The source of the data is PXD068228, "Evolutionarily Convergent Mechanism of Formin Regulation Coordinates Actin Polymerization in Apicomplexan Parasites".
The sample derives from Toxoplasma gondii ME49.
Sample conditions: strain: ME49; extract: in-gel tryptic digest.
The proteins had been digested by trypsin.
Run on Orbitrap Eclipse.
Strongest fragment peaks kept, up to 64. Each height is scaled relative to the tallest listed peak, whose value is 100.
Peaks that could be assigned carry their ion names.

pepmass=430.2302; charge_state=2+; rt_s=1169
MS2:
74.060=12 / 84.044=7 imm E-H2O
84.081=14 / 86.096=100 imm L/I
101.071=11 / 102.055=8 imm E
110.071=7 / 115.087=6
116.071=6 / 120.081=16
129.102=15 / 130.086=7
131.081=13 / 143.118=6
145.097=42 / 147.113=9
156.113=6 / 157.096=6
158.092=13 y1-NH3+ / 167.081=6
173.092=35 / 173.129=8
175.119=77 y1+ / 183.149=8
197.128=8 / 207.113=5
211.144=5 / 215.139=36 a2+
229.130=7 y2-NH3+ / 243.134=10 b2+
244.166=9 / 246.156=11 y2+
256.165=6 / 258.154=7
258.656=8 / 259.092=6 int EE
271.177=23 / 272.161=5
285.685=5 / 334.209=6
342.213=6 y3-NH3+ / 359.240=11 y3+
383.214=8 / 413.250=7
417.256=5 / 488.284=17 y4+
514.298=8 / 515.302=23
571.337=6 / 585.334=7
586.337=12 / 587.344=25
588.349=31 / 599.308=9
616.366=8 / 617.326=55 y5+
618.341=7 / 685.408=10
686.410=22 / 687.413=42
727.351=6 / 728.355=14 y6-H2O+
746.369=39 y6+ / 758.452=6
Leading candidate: LEEEIAR, low; LEEELAR, low
These differ only by I and L, which have the same mass.